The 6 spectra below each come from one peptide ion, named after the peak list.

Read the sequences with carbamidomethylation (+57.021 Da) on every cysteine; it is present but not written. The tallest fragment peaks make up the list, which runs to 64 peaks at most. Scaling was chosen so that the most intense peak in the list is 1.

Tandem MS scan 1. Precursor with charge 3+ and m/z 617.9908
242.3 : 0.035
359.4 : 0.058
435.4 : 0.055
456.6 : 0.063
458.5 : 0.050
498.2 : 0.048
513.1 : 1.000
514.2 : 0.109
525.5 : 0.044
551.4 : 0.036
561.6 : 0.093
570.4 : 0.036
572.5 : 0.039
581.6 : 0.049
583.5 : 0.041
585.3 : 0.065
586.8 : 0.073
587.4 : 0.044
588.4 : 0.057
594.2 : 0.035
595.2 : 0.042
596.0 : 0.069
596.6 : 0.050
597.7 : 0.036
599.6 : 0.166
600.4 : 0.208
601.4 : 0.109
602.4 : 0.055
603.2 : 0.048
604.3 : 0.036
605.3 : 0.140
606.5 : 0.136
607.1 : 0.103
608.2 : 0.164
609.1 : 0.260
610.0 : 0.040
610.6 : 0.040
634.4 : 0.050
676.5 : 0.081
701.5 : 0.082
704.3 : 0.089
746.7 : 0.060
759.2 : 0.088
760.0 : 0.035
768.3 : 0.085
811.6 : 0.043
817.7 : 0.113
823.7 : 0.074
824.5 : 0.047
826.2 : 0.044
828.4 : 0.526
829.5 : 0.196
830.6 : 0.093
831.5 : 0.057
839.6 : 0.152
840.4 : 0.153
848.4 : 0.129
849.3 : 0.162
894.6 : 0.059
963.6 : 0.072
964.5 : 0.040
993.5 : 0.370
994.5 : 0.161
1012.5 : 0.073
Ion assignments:
y6: 840.4
y8++ +IA: 513.1
y9++ +D: 570.4
y10++ +Q: 634.4
y13++ +VQR: 826.2
b5: 585.3
b7 +QD: 828.4
b9 +IA: 1012.5
b14++: 839.6
y4-NH3: 605.3
b7 isotope: 829.5
Putative peptide: SNVQRQDIAFAYQRR [0.99]
Error: +0.3 ppm | Intensity explained: 35% | From protein: Annexin A2 (Anxa2, P07356) | Observed mass: 1850.951 Da

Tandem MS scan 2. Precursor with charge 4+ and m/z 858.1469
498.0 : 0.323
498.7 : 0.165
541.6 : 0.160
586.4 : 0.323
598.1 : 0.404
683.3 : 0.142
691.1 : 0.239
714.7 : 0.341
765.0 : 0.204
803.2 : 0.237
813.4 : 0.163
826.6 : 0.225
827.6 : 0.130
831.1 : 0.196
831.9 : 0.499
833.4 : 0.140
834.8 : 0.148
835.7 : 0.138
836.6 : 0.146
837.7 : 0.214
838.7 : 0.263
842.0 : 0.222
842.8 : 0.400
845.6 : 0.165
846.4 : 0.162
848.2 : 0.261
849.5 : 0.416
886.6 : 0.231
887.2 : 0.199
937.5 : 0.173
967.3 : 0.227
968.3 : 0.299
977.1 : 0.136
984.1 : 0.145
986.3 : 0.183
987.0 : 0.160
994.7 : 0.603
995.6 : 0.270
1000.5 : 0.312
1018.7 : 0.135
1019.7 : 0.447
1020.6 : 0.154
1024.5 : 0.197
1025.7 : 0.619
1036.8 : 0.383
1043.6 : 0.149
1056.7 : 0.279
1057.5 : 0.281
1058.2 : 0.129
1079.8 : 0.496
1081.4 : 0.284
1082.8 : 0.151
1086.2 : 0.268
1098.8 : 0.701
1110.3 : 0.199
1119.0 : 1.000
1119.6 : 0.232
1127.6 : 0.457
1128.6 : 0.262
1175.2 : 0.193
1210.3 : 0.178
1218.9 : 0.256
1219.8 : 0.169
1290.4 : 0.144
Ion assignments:
y7: 826.6
y9++ +PA: 498.0
y10 +S: 1081.4
y11++ +L: 598.1
b9: 1024.5
b15++: 886.6
b16++ +Y: 968.3
b17++ +D: 1025.7
b19++ +AD: 1119.0
b20++ +L: 1175.2
b21++ +S: 1218.9
b27+++: 1019.7
b13++ or y20+++: 765.0
y9 or y18++: 994.7
y7 isotope: 827.6
Putative peptide: HGESAWNLENRFSGWYDADLSPAGHEEAKR [0.90]
Error: +0.8 ppm | Intensity explained: 32% | From protein: Phosphoglycerate mutase 1 (Pgam1, Q9DBJ1) | Observed mass: 3428.558 Da

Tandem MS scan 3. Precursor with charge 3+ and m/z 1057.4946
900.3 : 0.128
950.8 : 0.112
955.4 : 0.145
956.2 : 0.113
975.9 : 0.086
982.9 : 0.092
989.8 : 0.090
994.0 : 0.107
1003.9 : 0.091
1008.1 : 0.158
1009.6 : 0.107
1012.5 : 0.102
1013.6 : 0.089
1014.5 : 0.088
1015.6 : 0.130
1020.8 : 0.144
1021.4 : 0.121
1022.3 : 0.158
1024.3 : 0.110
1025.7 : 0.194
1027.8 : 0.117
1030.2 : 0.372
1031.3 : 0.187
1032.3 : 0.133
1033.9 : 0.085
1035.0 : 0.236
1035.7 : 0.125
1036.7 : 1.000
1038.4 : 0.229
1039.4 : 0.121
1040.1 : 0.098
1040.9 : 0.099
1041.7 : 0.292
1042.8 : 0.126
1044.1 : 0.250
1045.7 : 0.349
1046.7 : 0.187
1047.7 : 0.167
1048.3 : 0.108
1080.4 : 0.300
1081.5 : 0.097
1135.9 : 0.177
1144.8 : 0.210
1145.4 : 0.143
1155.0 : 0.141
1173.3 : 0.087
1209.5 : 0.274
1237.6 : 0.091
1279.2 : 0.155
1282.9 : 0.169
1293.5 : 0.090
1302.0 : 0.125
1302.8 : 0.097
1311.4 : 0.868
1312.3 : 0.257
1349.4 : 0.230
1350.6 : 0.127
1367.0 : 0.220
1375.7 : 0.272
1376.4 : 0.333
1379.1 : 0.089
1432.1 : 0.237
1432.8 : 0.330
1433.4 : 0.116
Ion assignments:
y15++: 900.3
y17++ +SE: 1008.1
y18++ +G: 1036.7
y20++ +ES: 1144.8
y22++ +M(ox)E: 1282.9
y23++ +G: 1311.4
y24++ +E: 1375.7
b8: 1012.5
y19++ or b19++: 1080.4
Putative peptide: FCLEGM(ox)EESGSEGLDELIFAQKDKFFK [0.90]
Error: -0.1 ppm | Intensity explained: 27% | From protein: Cytosolic non-specific dipeptidase (Cndp2, Q9D1A2) | Observed mass: 3169.462 Da

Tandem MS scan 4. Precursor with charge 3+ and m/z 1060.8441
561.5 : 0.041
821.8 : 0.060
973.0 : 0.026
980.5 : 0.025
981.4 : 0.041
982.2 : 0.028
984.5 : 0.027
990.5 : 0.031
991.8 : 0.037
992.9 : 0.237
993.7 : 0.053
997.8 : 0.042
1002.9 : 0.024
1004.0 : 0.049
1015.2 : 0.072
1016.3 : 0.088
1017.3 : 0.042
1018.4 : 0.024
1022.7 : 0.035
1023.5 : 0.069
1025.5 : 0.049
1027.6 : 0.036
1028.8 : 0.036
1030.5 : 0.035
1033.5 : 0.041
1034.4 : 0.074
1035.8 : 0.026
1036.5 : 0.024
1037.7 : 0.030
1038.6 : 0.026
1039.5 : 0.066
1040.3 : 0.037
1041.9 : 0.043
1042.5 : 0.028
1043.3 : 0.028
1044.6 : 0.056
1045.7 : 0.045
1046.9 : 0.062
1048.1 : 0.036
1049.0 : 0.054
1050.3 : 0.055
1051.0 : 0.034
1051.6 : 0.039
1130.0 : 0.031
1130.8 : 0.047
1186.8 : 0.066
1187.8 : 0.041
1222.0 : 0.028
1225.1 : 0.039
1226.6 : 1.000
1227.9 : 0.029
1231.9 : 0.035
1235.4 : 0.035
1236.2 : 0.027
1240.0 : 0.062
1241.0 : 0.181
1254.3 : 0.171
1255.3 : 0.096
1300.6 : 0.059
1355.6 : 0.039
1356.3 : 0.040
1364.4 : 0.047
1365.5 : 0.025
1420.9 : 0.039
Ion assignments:
y16++: 1016.3
y18++ +LD: 1130.0
y23++: 1420.9
b17++: 973.0
Putative peptide: NPELQNLLLDDFFKSAVDNCQDSWRR [0.90]
Error: +0.3 ppm | Intensity explained: 4% | From protein: 6-phosphogluconate dehydrogenase, decarboxylating (Pgd, Q9DCD0) | Observed mass: 3179.510 Da

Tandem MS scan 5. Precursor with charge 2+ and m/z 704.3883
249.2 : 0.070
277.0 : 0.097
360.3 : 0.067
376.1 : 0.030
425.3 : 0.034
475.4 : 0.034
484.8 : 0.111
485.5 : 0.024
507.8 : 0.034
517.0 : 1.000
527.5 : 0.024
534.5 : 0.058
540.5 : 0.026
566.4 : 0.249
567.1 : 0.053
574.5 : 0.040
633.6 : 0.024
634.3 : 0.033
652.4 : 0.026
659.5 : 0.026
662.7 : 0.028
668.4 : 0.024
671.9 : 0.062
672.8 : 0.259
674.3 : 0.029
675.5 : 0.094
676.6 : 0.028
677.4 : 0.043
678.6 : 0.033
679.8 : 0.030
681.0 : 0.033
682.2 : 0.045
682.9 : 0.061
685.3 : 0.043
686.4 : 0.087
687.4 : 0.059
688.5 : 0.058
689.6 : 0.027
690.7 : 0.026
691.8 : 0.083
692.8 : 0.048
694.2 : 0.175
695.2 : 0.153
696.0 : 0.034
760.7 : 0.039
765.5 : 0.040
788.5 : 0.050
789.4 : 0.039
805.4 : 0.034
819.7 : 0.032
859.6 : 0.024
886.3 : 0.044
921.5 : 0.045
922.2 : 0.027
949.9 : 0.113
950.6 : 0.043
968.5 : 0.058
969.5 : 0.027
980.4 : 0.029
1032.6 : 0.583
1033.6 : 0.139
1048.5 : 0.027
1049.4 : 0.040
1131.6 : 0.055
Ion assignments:
y3 +GKR: 360.3
y4 +D: 475.4
y5 +V: 574.5
y6 +T: 675.5
y7 +I: 788.5
y9 +PM(ox): 1032.6
y9++: 517.0
y10 +V: 1131.6
y10++: 566.4
b2 +YI: 277.0
b3 +V: 376.1
b9: 1048.5
a2: 249.2
y6 isotope: 676.6
y9 isotope: 1033.6
Putative peptide: YIVPM(ox)ITVDGKR [0.99]
Error: +2.0 ppm | Intensity explained: 50% | From protein: Aldo-keto reductase family 1 member A1 (Akr1a1, Q9JII6) | Observed mass: 1406.762 Da

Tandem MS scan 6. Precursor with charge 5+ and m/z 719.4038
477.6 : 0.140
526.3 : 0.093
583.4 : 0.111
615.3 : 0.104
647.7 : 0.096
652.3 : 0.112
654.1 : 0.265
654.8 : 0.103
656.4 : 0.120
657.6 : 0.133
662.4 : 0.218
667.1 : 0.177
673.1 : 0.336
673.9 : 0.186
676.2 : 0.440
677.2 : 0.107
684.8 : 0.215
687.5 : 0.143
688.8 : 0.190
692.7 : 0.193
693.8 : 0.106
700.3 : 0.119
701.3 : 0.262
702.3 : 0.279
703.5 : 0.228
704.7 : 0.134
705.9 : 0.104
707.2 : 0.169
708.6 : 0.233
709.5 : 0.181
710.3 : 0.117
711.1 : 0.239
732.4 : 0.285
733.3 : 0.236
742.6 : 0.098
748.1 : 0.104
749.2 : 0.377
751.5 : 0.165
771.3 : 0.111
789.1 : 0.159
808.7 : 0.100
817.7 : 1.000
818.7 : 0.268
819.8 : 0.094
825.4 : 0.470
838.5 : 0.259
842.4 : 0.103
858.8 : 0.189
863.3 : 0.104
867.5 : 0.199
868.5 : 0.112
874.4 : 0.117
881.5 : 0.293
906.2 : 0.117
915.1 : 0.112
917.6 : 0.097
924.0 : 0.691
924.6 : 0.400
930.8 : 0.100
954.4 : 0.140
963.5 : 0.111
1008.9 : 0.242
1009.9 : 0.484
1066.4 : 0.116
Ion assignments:
y6: 662.4
y7 +Y: 825.4
y12++: 676.2
y17++: 930.8
b17++: 867.5
b18++ +I: 924.0
b20+++ +LG: 673.1
y15++ or b16++: 817.7
Putative peptide: ELPSALKSALSGHLETVILGLLKTPAQYDASELK [0.90]
Error: +1.7 ppm | Intensity explained: 26% | From protein: Annexin A2 (Anxa2, P07356) | Observed mass: 3591.983 Da

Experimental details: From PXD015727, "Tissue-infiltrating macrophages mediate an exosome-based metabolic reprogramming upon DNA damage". Sample species: Mus musculus. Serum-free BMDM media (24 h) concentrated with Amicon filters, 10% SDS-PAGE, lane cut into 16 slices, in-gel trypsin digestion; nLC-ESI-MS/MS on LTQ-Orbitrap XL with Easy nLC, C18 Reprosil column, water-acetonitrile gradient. The sample was digested using trypsin. Fragment m/z values are accurate only to about 0.5.